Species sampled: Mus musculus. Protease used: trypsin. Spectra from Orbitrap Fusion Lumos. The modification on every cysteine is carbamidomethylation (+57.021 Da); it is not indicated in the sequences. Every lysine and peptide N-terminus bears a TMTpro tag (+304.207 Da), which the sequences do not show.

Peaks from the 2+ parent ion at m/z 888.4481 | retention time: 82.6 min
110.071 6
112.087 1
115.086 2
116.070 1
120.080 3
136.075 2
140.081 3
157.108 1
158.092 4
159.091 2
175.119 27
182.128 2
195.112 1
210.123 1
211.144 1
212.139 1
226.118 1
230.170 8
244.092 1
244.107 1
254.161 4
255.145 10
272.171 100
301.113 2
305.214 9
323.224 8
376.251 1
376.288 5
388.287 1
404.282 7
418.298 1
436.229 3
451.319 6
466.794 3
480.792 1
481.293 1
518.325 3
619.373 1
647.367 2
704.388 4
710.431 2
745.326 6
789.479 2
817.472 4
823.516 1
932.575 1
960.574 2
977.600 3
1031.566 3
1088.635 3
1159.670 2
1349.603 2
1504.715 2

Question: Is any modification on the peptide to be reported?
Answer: No, none to report.

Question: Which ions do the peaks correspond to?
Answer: 175.119: y_1 | 272.171: y_2 | 745.326: y_6 | 404.282: b_1 | 518.325: b_2 | 647.367: b_3 | 704.388: b_4 | 817.472: b_5 | 1031.566: b_7 | 1504.715: b_11 | 157.108: y_1-H2O | 158.092: y_1-NH3 | 254.161: y_2-H2O | 255.145: y_2-NH3 | 376.288: a_1 | 619.373: a_3 | 789.479: a_5 | 244.092: internal NE | 244.107: internal GW | 301.113: internal NEG | 112.087: imm(R-NH3) | 159.091: imm(W) | 305.214: tag ion

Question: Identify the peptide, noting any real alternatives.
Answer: VNEGLVDGWDDPR
Posterior probability: 0.99

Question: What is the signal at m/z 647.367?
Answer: At m/z 647.367: b_3, corresponding to the first 3 residues (VNE), charge 1+.

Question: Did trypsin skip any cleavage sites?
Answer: Missed sites: 0.